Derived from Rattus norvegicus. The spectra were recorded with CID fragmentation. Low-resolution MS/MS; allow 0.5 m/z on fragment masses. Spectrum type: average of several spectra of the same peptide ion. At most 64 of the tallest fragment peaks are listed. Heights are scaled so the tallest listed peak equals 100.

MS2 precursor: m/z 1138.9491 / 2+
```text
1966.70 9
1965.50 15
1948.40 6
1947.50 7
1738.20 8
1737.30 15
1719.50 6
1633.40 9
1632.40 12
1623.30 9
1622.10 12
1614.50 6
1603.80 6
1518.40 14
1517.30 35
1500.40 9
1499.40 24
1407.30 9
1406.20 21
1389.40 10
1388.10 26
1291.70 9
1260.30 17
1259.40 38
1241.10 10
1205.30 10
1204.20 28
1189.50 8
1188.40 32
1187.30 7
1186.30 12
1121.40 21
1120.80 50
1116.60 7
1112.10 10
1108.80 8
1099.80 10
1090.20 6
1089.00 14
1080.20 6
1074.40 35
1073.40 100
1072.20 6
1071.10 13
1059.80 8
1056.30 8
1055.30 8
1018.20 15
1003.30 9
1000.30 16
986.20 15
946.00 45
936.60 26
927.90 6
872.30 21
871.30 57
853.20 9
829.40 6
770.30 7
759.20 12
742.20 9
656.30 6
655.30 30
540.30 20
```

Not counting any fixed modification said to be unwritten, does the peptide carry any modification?
No, there is none to report.

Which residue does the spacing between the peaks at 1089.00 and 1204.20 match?
Observed 115.20, residue mass 115.03, matched to aspartate (D).

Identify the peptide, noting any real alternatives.
GTLDEEDEEADSDTDDIDHR
Confidence: 99%
Lower-ranked matches: nothing close

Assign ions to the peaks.
ion	m/z
y4	540.30
y5	655.30
y5+i	656.30
b7-18	742.20
y13^2	759.20
y6	770.30
y7-18	853.20
y7	871.30
y7+i	872.30
y16^2	946.00
y8	986.20
b9-18	1000.30
y17^2	1003.30
b9	1018.20
y9-18	1055.30
y18^2	1059.80
b10-18	1071.10
b10-18+i	1072.20
y9	1073.40
y9+i	1074.40
b10	1089.00
b10+i	1090.20
b11-18	1186.30
b11-18+i	1187.30
y10	1188.40
y10+i	1189.50
b11	1204.20
b11+i	1205.30
y11	1259.40
y11+i	1260.30
b13-18 or y12	1388.10
b13	1406.20
b13+i	1407.30
y13-18	1499.40
y13-18+i	1500.40
y13	1517.30
y13+i	1518.40
y14-18	1614.50
y14	1632.40
y14+i	1633.40
b16-18	1719.50
b16	1737.30
b16+i	1738.20
b18-18	1947.50
b18-18+i	1948.40
b18	1965.50
b18+i	1966.70

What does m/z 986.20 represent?
The identity of the m/z 986.20 peak is y8: the last 8 residues (DTDDIDHR), charge 1+.

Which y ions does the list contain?
y4, y5, y6, y7, y8, y9, y10, y11, y13, y14, y16, y17 and y18.

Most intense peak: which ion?
Peak at m/z 1073.40, assigned y9: the last 9 residues (SDTDDIDHR), charge 1+.

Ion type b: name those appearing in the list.
b9, b10, b11, b13, b16 and b18.